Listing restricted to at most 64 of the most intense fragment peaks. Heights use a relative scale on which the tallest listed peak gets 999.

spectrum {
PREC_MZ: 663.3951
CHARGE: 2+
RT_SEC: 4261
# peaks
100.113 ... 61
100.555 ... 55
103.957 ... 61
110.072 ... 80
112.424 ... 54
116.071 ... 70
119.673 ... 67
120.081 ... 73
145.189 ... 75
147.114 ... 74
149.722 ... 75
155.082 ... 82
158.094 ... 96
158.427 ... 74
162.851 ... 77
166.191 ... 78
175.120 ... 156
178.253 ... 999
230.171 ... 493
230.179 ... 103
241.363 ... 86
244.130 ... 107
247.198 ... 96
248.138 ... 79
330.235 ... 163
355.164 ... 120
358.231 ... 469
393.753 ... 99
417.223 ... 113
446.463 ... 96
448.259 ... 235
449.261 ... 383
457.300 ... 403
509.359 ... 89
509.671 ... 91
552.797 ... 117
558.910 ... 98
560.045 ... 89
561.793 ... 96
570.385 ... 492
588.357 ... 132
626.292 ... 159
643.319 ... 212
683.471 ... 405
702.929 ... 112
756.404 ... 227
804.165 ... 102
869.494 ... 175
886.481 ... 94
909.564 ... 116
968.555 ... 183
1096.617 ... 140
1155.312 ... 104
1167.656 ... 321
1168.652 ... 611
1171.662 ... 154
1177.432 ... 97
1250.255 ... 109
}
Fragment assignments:
- 175.120: y1 +R
- 417.223: y3 +QN
- 643.319: y5 +PE
- 756.404: y6 +L
- 869.494: y7 +I
- 968.555: y8 +V
- 358.231: b1 +[+229.1629]-Q
- 457.300: b2 +V
- 570.385: b3 +I
- 683.471: b4 +L
- 909.564: b6 +PE
- 158.094: y1-17
- 626.292: y5-17
- 330.235: a1
- 355.164: internal-PEQ
- 230.171: intact tag
Proposed peptide: [+229.1629]-QVILPEQNR, probability 0.99
Mods: a TMT 6/10/11-plex tag on the N-terminus; Share of listed intensity explained: 40%; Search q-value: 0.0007; Protein: Lon protease (lon, B8FVH1); Protein positions: 730-738; Taxon: Desulfitobacterium hafniense; Measured neutral mass: 1324.776 Da; Stretches of unproven order: P5-E6, Q7-N8

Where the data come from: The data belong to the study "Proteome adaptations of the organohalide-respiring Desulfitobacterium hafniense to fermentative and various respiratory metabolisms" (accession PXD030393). The biological material was derived from Desulfitobacterium hafniense DCB-2. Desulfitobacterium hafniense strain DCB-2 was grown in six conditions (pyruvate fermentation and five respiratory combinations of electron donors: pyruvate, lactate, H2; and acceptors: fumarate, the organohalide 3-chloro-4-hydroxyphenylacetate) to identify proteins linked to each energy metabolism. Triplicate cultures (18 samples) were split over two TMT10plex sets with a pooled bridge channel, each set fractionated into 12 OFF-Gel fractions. Experimental condition: strain: DCB-2; material: cells; extract: OFF-Gel peptide fraction; fraction: 08. Enzyme: trypsin. Data were collected with HCD fragmentation on Orbitrap Fusion Lumos.